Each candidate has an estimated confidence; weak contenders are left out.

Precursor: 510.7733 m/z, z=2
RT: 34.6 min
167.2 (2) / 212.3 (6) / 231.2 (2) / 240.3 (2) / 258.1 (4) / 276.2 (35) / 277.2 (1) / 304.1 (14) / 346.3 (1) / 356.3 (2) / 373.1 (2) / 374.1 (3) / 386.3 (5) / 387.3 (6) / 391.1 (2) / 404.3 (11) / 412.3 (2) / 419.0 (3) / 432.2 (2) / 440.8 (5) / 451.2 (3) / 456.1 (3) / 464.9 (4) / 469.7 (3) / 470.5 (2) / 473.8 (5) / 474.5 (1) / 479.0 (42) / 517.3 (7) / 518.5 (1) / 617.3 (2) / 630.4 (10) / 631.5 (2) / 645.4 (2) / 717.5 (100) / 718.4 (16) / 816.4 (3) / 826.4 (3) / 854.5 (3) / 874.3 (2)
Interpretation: [Carbamidomethyl]-M[Oxidation]VSLLQEK
Estimated probability: 0.90
Other contenders: none
Error: -0.1 ppm
Annotated peaks: y2-H2O+ (258.1), y2+ or a2+ (276.2), b2+ (304.1), b3-NH3+ (374.1), y3-H2O+ (386.3), y3-NH3+ (387.3), b3+ (391.1), y3+ (404.3), y4+ (517.3), y4+ isotope (518.5), b5+ (617.3), y5+ (630.4), y5+ isotope (631.5), y6+ (717.5), y6+ isotope (718.4), y7+ (816.4)

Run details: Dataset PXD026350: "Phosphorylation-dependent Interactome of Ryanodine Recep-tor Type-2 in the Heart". Taxon: Mus musculus. Protease for the digest: trypsin. Which instrument and fragmentation? LTQ Orbitrap Discovery and CID. MS2 resolution: low (0.5 m/z tolerance).